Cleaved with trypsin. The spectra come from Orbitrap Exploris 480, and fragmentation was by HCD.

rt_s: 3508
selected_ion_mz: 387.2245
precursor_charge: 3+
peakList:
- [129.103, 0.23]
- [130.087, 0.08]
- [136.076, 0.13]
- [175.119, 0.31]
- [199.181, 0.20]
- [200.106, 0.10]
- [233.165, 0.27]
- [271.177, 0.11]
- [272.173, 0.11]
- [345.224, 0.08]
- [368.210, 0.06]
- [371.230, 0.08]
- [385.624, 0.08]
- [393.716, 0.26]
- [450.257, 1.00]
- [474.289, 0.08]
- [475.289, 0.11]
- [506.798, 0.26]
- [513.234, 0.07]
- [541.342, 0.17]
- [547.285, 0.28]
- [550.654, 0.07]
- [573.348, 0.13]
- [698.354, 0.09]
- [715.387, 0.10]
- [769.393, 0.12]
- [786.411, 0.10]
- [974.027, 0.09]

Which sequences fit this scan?
FLIATGERPR (prob. 0.99)

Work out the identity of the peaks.
175.119 (y1), 233.165 (a2), 272.173 (y2), 393.716 (y7^2), 450.257 (y8^2), 506.798 (y9^2), 698.354 (y6-NH3), 715.387 (y6), 769.393 (y7-NH3)

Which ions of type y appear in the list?
y1, y2, y6, y7, y8 and y9.

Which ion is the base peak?
Peak m/z 450.257 -> y8^2: the last 8 residues (IATGERPR), charge 2+.

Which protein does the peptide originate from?
Thioredoxin reductase 1, cytoplasmic (Txnrd1, Q9JMH6), residues 271 to 280.